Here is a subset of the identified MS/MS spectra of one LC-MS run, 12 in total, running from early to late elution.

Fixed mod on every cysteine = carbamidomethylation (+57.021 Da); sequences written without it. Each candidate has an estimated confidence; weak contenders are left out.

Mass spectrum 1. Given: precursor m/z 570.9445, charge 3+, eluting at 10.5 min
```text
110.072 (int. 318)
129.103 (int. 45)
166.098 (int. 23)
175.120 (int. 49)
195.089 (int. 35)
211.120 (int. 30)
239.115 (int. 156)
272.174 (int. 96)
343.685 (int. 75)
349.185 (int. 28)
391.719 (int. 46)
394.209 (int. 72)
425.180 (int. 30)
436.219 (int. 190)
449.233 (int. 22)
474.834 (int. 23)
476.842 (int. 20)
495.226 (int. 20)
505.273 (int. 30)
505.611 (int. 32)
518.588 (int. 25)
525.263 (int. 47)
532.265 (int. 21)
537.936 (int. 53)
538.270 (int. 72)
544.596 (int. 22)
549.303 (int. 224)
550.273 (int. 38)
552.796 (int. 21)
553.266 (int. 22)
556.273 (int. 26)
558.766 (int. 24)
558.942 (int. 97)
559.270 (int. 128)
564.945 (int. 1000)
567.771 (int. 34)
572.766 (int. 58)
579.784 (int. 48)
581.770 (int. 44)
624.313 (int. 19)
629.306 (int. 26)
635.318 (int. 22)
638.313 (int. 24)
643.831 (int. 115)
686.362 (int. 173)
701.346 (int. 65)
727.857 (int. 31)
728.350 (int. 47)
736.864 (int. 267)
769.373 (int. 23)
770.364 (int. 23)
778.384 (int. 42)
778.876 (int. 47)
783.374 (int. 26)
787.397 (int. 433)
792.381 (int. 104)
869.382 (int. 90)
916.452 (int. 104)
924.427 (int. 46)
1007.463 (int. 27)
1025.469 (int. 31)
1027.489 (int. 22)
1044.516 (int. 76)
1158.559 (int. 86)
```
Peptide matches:
- HTADKNQETHLSSSR: 0.99
Precursor error: +2.1 ppm | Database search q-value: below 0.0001 | Protein's organism: Toxoplasma gondii
Fragment ions: 110.072 [immonium H] | 175.120 [y_1] | 211.120 [a_2] | 239.115 [b_2] | 343.685 [y_6(2+)] | 349.185 [y_3] | 394.209 [y_7(2+)] | 425.180 [b_4] | 436.219 [y_4] | 525.263 [y_14(3+)] | 549.303 [y_5] | 564.945 [precursor-H2O(3+)] | 572.766 [b_10-H2O(2+)] | 579.784 [y_10(2+)] | 581.770 [b_10(2+)] | 629.306 [b_11-H2O(2+)] | 635.318 [y_11-NH3(2+)] | 638.313 [b_11(2+)] | 643.831 [y_11(2+)] | 686.362 [y_6] | 701.346 [y_12(2+)] | 727.857 [y_13-H2O(2+)] | 728.350 [y_13-NH3(2+)] | 736.864 [y_13(2+)] | 778.384 [y_14-H2O(2+)] | 778.876 [y_14-NH3(2+)] | 916.452 [y_8] | 924.427 [b_8] | 1007.463 [b_9-H2O] | 1025.469 [b_9] | 1027.489 [y_9-NH3] | 1044.516 [y_9] | 1158.559 [y_10]

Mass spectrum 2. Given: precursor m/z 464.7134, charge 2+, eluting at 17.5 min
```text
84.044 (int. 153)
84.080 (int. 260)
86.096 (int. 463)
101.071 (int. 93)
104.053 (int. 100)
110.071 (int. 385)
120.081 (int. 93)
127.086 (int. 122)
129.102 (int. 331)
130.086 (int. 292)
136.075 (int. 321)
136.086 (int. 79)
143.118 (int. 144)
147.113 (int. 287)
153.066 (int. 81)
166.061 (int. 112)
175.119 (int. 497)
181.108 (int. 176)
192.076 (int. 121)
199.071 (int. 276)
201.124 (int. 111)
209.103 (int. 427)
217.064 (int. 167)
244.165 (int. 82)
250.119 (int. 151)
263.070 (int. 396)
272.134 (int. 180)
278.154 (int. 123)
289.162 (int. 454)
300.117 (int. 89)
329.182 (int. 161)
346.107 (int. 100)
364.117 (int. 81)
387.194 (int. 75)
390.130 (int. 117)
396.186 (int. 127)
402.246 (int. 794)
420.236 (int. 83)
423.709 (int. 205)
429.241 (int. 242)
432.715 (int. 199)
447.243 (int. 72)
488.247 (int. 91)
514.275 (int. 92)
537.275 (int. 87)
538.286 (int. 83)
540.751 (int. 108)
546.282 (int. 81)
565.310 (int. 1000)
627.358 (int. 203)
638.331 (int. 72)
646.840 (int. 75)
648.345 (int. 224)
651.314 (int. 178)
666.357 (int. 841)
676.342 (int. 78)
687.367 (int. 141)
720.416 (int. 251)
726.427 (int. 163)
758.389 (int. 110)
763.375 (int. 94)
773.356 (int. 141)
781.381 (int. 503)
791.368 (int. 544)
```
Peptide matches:
- M[+15.9949]DTYLNR: 0.99
Precursor error: +0.2 ppm | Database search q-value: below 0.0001 | Protein's organism: Toxoplasma gondii
Fragment ions: 86.096 [immonium L/I] | 104.053 [immonium M] | 136.075 [immonium Y] | 175.119 [y_1] | 199.071 [b_2-CH4SO] | 263.070 [b_2] | 272.134 [y_2-NH3] | 289.162 [y_2] | 300.117 [b_3-CH4SO] | 346.107 [b_3-H2O] | 364.117 [b_3] | 402.246 [y_3] | 432.715 [precursor-CH4SO(2+)] | 565.310 [y_4] | 648.345 [y_5-H2O] | 666.357 [y_5] | 763.375 [y_6-H2O] | 781.381 [y_6]

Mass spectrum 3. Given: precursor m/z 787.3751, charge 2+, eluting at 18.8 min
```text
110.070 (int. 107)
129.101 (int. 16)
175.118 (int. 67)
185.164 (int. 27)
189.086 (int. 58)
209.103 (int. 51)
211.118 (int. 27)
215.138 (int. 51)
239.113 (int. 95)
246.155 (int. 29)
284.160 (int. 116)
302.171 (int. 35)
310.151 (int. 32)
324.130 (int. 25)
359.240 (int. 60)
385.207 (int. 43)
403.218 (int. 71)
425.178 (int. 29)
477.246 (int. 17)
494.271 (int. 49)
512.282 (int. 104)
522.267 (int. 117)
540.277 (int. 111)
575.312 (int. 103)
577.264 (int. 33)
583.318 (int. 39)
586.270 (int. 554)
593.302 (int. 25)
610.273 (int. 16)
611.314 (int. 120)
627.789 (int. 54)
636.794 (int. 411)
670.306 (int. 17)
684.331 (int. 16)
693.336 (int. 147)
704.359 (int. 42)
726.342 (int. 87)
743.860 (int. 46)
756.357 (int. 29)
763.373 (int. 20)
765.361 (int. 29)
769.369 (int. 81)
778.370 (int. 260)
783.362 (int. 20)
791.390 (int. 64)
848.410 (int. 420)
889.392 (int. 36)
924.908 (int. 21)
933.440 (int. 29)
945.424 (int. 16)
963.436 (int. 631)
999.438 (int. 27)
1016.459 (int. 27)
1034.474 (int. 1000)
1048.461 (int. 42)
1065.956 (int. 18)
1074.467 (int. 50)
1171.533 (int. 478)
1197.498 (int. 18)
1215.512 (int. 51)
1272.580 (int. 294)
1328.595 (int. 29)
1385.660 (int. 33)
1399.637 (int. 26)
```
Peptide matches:
- STITHADGSESEIAR: 0.99
Precursor error: -1.5 ppm | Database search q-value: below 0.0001 | Protein's organism: Toxoplasma gondii
Fragment ions: 110.070 [immonium H] | 175.118 [y_1] | 189.086 [b_2] | 209.103 [int(HA)] | 211.118 [int(TH-CO)] | 215.138 [int(TI)] | 239.113 [int(TH)] | 246.155 [y_2] | 284.160 [b_3-H2O] | 302.171 [b_3] | 310.151 [int(THA)] | 324.130 [int(HAD)] | 359.240 [y_3] | 385.207 [b_4-H2O] | 403.218 [b_4] | 425.178 [int(THAD)] | 512.282 [a_5] | 522.267 [b_5-H2O] | 540.277 [b_5] | 575.312 [y_5] | 577.264 [y_11-H2O(2+)] | 583.318 [a_6] | 586.270 [y_11(2+)] | 593.302 [b_6-H2O] | 611.314 [b_6] | 627.789 [y_12-H2O(2+)] | 636.794 [y_12(2+)] | 684.331 [y_13-H2O(2+)] | 693.336 [y_13(2+)] | 704.359 [y_6] | 726.342 [b_7] | 743.860 [y_14(2+)] | 778.370 [precursor-H2O(2+)] | 783.362 [b_8] | 791.390 [y_7] | 848.410 [y_8] | 945.424 [y_9-H2O] | 963.436 [y_9] | 999.438 [b_10] | 1016.459 [y_10-H2O] | 1034.474 [y_10] | 1171.533 [y_11] | 1197.498 [b_12-H2O] | 1215.512 [b_12] | 1272.580 [y_12] | 1328.595 [b_13] | 1385.660 [y_13] | 1399.637 [b_14]

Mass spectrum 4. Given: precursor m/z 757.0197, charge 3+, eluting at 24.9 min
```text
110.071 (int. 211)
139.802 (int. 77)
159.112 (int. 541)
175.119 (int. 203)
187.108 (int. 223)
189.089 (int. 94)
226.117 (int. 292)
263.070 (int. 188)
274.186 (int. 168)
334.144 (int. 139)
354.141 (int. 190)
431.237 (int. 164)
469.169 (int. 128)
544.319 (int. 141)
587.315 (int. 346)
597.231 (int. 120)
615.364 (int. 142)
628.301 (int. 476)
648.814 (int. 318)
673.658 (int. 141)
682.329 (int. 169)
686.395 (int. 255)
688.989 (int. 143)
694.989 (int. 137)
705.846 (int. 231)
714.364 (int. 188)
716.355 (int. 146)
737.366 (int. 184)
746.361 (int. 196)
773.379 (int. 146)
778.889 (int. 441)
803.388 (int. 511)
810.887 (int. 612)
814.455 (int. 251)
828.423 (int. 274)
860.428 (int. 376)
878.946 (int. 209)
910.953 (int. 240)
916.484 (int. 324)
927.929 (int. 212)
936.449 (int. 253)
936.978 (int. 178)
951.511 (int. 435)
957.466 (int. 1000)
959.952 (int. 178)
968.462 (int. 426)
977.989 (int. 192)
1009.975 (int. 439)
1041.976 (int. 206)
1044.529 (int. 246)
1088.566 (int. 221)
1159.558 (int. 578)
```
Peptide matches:
- SVM[+15.9949]DTVEQM[+15.9949]QHHQAAIAANR: 0.99
Precursor error: -0.1 ppm | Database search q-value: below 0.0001 | Protein's organism: Toxoplasma gondii
Fragment ions: 110.071 [immonium H] | 159.112 [a_2] | 175.119 [y_1] | 187.108 [b_2] | 334.144 [b_3] | 431.237 [y_4] | 544.319 [y_5] | 615.364 [y_6] | 682.329 [y_12(2+)] | 686.395 [y_7] | 694.989 [y_18(3+)] | 714.364 [y_13-CH4SO(2+)] | 746.361 [y_13(2+)] | 778.889 [y_14-CH4SO(2+)] | 810.887 [y_14(2+)] | 814.455 [y_8] | 828.423 [y_15-CH4SO(2+)] | 860.428 [y_15(2+)] | 878.946 [y_16-CH4SO(2+)] | 910.953 [y_16(2+)] | 951.511 [y_9] | 959.952 [y_17-NH3(2+)] | 968.462 [y_17(2+)] | 1009.975 [y_18-CH4SO(2+)] | 1041.976 [y_18(2+)] | 1088.566 [y_10]

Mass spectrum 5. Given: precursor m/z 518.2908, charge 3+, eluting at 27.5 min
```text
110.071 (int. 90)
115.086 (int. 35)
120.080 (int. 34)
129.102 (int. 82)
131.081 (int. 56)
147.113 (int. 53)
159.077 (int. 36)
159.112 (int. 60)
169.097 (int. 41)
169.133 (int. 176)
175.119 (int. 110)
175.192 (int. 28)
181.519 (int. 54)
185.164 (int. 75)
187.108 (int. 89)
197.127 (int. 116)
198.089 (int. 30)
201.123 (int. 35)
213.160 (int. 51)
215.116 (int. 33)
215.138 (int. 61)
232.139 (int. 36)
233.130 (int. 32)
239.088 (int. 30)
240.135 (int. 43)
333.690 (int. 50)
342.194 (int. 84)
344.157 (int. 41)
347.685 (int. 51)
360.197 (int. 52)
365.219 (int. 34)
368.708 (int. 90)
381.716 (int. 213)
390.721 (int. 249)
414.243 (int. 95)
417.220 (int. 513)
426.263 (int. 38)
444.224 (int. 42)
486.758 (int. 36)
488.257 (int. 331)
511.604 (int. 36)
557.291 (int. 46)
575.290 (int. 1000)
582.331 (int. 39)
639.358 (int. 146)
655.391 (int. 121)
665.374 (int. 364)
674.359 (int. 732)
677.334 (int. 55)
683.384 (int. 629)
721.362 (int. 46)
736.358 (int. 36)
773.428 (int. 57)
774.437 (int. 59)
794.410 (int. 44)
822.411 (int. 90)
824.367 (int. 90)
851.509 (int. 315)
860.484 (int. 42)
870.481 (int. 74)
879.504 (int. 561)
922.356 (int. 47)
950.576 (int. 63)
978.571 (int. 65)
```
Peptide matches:
- GSIRPATPVVSAGQGR: 0.99
Precursor error: +1.6 ppm | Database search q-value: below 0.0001 | Protein's organism: Toxoplasma gondii
Fragment ions: 131.081 [int(SA-CO)] | 159.077 [int(SA)] | 159.112 [int(VS-CO)] | 169.097 [int(PA)] | 169.133 [int(PV-CO)] | 175.119 [y_1] | 187.108 [int(VS)] | 197.127 [int(PV)] | 201.123 [int(SI)] | 215.116 [y_2-NH3] | 232.139 [y_2] | 240.135 [b_3-H2O] | 342.194 [b_7(2+)] | 344.157 [int(SAGQ)] | 360.197 [y_3] | 381.716 [b_8-H2O(2+)] | 390.721 [b_8(2+)] | 414.243 [b_4] | 417.220 [y_4] | 488.257 [y_5] | 575.290 [y_6] | 582.331 [b_6] | 639.358 [y_13-H2O(2+)] | 655.391 [a_7] | 665.374 [b_7-H2O] | 674.359 [y_7] | 683.384 [b_7] | 773.428 [y_8] | 851.509 [a_9] | 870.481 [y_9] | 879.504 [b_9] | 950.576 [a_10] | 978.571 [b_10]

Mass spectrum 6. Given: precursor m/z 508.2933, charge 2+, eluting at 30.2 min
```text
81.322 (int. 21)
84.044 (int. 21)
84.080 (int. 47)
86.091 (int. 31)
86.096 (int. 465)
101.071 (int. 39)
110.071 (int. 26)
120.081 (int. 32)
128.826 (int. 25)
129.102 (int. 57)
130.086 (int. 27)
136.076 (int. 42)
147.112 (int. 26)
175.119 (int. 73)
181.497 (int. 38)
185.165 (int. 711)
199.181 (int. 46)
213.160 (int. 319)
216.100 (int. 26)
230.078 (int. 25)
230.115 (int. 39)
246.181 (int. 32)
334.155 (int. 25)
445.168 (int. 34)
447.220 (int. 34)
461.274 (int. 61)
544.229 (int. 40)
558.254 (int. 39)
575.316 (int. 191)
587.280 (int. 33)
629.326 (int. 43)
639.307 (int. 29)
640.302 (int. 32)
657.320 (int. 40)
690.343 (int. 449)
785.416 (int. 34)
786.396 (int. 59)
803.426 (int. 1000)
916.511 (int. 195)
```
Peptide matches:
- VLLDNSQVK: 0.99
Precursor error: +1.1 ppm | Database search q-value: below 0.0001 | Protein's organism: Toxoplasma gondii
Fragment ions: 84.044 [immonium Q-NH3] | 84.080 [immonium K-NH3] | 86.096 [immonium L/I] | 101.071 [immonium Q] | 129.102 [y_1-H2O] | 130.086 [y_1-NH3] | 147.112 [y_1] | 185.165 [a_2] | 213.160 [b_2] | 216.100 [int(SQ)] | 230.078 [int(DN)] | 246.181 [y_2] | 445.168 [int(DNSQ)] | 461.274 [y_4] | 575.316 [y_5] | 690.343 [y_6] | 785.416 [y_7-H2O] | 786.396 [y_7-NH3] | 803.426 [y_7] | 916.511 [y_8]

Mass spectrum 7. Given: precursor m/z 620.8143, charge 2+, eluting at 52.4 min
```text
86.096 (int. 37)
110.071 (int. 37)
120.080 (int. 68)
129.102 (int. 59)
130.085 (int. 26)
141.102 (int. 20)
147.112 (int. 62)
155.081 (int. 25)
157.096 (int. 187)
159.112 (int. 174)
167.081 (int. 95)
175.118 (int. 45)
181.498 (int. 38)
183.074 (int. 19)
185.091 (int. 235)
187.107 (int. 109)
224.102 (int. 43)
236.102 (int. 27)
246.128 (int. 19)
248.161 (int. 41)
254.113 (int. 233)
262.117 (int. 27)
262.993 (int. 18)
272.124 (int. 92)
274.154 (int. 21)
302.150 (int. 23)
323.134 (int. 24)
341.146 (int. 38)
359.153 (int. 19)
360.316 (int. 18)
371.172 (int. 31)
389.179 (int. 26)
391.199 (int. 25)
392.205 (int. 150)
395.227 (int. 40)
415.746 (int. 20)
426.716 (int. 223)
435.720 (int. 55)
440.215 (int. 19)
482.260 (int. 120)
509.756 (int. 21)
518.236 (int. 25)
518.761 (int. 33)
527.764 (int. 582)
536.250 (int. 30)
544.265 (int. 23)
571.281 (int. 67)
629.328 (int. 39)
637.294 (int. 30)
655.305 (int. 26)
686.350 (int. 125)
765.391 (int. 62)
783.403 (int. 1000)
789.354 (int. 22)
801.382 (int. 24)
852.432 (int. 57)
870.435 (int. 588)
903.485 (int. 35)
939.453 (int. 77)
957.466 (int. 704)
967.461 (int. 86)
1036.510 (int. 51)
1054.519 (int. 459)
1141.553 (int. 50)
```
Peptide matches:
- VSPSSPGFSFTK: 0.99
Precursor error: +0.4 ppm | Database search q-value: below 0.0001 | Protein's organism: Toxoplasma gondii
Fragment ions: 120.080 [immonium F] | 129.102 [y_1-H2O] | 130.085 [y_1-NH3] | 147.112 [y_1] | 155.081 [int(PG)] | 157.096 [int(SP-CO)] | 159.112 [a_2] | 167.081 [int(SP-H2O)] | 185.091 [int(SP)] | 187.107 [b_2] | 248.161 [y_2] | 254.113 [int(SPS-H2O)] | 272.124 [int(SPS)] | 302.150 [int(PGF)] | 359.153 [int(SPSS)] | 389.179 [int(SPGF)] | 392.205 [y_7(2+)] | 395.227 [y_3] | 426.716 [y_8-H2O(2+)] | 435.720 [y_8(2+)] | 440.215 [b_5-H2O] | 482.260 [y_4] | 518.761 [y_10-H2O(2+)] | 527.764 [y_10(2+)] | 536.250 [int(PGFSF)] | 571.281 [y_11(2+)] | 629.328 [y_5] | 637.294 [int(PGFSFT)] | 686.350 [y_6] | 765.391 [y_7-H2O] | 783.403 [y_7] | 852.432 [y_8-H2O] | 870.435 [y_8] | 939.453 [y_9-H2O] | 957.466 [y_9] | 1036.510 [y_10-H2O] | 1054.519 [y_10] | 1141.553 [y_11]

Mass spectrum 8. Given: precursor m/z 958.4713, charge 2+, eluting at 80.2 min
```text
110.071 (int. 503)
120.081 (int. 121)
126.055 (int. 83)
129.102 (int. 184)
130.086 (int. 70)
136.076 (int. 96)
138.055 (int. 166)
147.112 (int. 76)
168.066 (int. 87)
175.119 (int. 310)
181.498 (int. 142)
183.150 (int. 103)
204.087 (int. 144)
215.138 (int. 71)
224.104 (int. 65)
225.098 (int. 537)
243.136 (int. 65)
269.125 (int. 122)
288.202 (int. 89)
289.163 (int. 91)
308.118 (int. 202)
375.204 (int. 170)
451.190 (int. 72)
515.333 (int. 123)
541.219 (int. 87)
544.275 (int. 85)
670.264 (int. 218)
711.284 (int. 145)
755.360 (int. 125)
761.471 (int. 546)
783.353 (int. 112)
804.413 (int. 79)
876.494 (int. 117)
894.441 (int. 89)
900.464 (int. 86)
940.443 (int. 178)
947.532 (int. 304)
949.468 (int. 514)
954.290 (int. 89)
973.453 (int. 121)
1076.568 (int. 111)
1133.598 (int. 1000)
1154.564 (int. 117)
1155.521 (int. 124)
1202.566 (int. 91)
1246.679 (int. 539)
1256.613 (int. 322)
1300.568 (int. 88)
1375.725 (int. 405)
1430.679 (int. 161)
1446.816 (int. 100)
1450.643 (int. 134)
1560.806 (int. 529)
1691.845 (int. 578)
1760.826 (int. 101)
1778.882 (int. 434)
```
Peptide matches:
- HSMGQEIGEADFVNIIR: 0.99
Precursor error: +1.2 ppm | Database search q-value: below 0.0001 | Protein's organism: Toxoplasma gondii
Fragment ions: 110.071 [immonium H] | 120.081 [immonium F] | 175.119 [y_1] | 215.138 [int(EI-CO)] | 225.098 [b_2] | 243.136 [int(EI)] | 288.202 [y_2] | 515.333 [y_4] | 541.219 [b_5] | 670.264 [b_6] | 761.471 [y_6] | 783.353 [b_7] | 876.494 [y_7] | 947.532 [y_8] | 949.468 [precursor-H2O(2+)] | 1076.568 [y_9] | 1133.598 [y_10] | 1246.679 [y_11] | 1375.725 [y_12] | 1560.806 [y_14] | 1691.845 [y_15] | 1778.882 [y_16]

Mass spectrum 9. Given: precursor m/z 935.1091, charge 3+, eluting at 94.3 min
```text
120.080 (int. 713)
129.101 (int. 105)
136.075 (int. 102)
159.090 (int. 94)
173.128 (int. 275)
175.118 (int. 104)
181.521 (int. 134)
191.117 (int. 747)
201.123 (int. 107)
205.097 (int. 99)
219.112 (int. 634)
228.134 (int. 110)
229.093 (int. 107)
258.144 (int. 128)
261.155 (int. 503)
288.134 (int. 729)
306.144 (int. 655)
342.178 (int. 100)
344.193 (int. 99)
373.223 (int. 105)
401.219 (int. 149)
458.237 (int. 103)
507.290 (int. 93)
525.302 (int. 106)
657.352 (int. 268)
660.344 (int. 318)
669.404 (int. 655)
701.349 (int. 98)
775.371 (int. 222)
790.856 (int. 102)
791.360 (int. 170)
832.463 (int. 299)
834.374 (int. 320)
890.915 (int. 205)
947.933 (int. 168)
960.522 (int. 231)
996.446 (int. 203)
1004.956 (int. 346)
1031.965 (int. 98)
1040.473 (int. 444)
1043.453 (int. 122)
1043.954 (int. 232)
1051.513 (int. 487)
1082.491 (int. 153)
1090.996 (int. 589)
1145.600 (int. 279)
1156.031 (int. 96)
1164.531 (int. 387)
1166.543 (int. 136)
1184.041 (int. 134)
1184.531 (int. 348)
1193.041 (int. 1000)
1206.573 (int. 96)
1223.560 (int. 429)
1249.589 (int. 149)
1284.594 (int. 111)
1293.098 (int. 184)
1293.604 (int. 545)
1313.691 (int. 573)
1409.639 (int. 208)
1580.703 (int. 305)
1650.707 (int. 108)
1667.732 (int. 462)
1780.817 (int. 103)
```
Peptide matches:
- AFSLGFTANNLSGNWGDYIDRQDNK: 0.99
Precursor error: +2.0 ppm | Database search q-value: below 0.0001 | Protein's organism: Toxoplasma gondii
Fragment ions: 120.080 [immonium F] | 129.101 [y_1-H2O] | 136.075 [immonium Y] | 159.090 [immonium W] | 173.128 [int(SL-CO)] | 191.117 [a_2] | 201.123 [int(SL)] | 205.097 [int(GF)] | 219.112 [b_2] | 228.134 [int(NL)] | 229.093 [int(NN)] | 258.144 [int(SLG)] | 261.155 [y_2] | 288.134 [b_3-H2O] | 306.144 [b_3] | 342.178 [int(NNL)] | 401.219 [b_4-H2O] | 458.237 [b_5-H2O] | 660.344 [y_5] | 775.371 [y_6] | 790.856 [y_13(2+)] | 791.360 [y_13(2+) M+1] | 834.374 [y_14(2+)] | 890.915 [y_15(2+)] | 947.933 [y_16(2+)] | 996.446 [y_17-NH3(2+)] | 1004.956 [y_17(2+)] | 1031.965 [y_18-NH3(2+)] | 1040.473 [y_18(2+)] | 1051.513 [y_8] | 1082.491 [y_19-NH3(2+)] | 1090.996 [y_19(2+)] | 1164.531 [y_20(2+)] | 1166.543 [y_9] | 1184.041 [y_21-H2O(2+)] | 1184.531 [y_21-NH3(2+)] | 1193.041 [y_21(2+)] | 1206.573 [b_12-NH3] | 1223.560 [y_10] | 1249.589 [y_22(2+)] | 1284.594 [y_23-NH3(2+)] | 1293.098 [y_23(2+)] | 1293.604 [y_23(2+) M+1] | 1409.639 [y_11] | 1580.703 [y_13] | 1650.707 [y_14-NH3] | 1667.732 [y_14] | 1780.817 [y_15]

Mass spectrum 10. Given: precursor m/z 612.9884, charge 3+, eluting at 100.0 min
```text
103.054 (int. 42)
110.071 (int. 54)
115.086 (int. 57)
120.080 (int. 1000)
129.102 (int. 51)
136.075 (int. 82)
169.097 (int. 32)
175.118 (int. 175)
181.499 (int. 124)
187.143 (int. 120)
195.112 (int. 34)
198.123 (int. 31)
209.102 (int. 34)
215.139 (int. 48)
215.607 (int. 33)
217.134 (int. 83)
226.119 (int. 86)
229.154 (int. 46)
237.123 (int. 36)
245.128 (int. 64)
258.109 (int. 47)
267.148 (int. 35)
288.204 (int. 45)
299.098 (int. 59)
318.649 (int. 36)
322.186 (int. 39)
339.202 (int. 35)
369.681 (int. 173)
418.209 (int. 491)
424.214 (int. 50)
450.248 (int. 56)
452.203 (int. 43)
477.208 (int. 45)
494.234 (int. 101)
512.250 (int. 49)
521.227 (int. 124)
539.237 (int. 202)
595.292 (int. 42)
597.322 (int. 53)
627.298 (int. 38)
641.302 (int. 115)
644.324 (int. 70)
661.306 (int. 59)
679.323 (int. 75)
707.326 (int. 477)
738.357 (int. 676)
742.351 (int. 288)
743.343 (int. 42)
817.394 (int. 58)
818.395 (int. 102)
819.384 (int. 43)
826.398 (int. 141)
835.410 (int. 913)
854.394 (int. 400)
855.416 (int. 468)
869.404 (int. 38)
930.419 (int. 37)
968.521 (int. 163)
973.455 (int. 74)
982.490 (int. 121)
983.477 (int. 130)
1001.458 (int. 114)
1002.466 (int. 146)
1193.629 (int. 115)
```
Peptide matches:
- TLDNSLPQLLEYQFR: 0.99
Precursor error: +0.9 ppm | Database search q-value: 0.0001 | Protein's organism: Toxoplasma gondii
Fragment ions: 120.080 [immonium F] | 136.075 [immonium Y] | 175.118 [y_1] | 187.143 [a_2] | 215.139 [b_2] | 322.186 [y_2] | 339.202 [int(LPQ)] | 450.248 [y_3] | 597.322 [y_9(2+)] | 627.298 [b_6-NH3] | 644.324 [b_6] | 742.351 [y_5] | 968.521 [y_7] | 1193.629 [y_9]
Further peaks fit a co-eluting peptide: HAGWSPAFFPPFFGDR (3+), giving 209.102 [b_2] | 452.203 [b_4] | 494.234 [y_4] | 539.237 [b_5] | 641.302 [y_5] | 707.326 [b_7] | 738.357 [y_6] | 835.410 [y_7] | 854.394 [b_8] | 1001.458 [b_9]

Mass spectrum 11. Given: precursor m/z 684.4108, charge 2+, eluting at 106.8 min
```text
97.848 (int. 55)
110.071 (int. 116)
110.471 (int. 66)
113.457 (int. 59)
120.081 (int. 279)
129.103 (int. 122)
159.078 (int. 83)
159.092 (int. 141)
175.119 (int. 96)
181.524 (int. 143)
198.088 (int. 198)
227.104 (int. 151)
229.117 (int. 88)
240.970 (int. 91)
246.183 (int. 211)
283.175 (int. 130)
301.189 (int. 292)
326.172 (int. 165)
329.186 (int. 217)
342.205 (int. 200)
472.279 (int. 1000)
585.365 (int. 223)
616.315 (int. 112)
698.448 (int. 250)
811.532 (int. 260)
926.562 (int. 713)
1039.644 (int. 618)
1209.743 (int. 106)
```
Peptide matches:
- GTGLIDILLPEVK: 0.99
Precursor error: -0.1 ppm | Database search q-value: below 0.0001 | Protein's organism: Toxoplasma gondii
Fragment ions: 129.103 [y_1-H2O] | 159.078 [b_2] | 198.088 [b_3-H2O] | 227.104 [int(PE)] | 229.117 [int(ID)] | 246.183 [y_2] | 301.189 [a_4] | 326.172 [int(PEV)] | 329.186 [b_4] | 342.205 [int(LID)] | 472.279 [y_4] | 585.365 [y_5] | 698.448 [y_6] | 811.532 [y_7] | 926.562 [y_8] | 1039.644 [y_9] | 1209.743 [y_11]

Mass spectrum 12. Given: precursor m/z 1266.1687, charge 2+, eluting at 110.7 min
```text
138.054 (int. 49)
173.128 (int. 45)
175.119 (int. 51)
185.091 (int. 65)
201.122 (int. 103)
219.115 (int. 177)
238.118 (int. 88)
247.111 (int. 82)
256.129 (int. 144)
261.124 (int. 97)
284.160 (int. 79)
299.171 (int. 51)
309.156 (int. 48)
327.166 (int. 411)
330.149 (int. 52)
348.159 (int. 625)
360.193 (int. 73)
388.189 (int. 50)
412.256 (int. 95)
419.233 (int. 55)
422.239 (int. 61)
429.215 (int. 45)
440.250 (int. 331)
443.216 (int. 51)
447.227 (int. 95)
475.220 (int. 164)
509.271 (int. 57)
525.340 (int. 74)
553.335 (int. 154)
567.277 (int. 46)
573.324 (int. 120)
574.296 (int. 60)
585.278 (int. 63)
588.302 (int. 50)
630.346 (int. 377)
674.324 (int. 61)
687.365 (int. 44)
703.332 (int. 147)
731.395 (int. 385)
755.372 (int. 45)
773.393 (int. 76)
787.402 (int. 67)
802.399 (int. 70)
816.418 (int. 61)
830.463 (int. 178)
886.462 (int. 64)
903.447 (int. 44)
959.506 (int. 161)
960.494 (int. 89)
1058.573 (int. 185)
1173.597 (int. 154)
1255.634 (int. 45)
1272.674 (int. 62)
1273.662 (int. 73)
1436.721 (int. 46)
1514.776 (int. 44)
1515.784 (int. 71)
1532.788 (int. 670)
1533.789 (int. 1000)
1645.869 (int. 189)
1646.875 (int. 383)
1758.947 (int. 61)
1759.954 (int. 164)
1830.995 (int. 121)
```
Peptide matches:
- SLM[+15.9949]VPSAAILPYVDVEVTGPDTLK: 0.99
Precursor error: -0.5 ppm | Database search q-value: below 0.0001 | Protein's organism: Toxoplasma gondii
Fragment ions: 173.128 [a_2] | 185.091 [int(PS)] | 201.122 [b_2] | 219.115 [int(M[+15.9949]V-CO)] | 238.118 [int(PSA-H2O)] | 247.111 [int(M[+15.9949]V)] | 256.129 [int(PSA)] | 261.124 [int(PY)] | 284.160 [b_3-CH4SO] | 327.166 [int(PSAA)] | 330.149 [b_3-H2O] | 348.159 [b_3] | 360.193 [int(LM[+15.9949]V)] | 419.233 [a_4] | 429.215 [b_4-H2O] | 440.250 [int(PSAAI)] | 443.216 [int(VDVE)] | 447.227 [b_4] | 475.220 [int(PYVD)] | 553.335 [int(PSAAIL)] | 573.324 [y_5] | 630.346 [y_6] | 703.332 [int(PYVDVE)] | 731.395 [y_7] | 755.372 [b_8-H2O] | 773.393 [b_8] | 830.463 [y_8] | 886.462 [b_9] | 959.506 [y_9] | 1058.573 [y_10] | 1173.597 [y_11] | 1255.634 [y_12-NH3] | 1272.674 [y_12] | 1514.776 [y_14-H2O] | 1515.784 [y_14-H2O M+1] | 1532.788 [y_14] | 1533.789 [y_14 M+1] | 1645.869 [y_15] | 1758.947 [y_16]

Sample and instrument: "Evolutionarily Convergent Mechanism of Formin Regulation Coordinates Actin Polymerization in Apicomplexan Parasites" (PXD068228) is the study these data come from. Source organism: Toxoplasma gondii ME49. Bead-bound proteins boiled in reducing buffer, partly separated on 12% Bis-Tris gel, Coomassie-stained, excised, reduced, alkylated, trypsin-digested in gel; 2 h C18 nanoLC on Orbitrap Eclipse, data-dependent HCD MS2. The sample: strain: ME49; extract: in-gel tryptic digest. The proteins had been digested by trypsin. Spectra were acquired on Orbitrap Eclipse.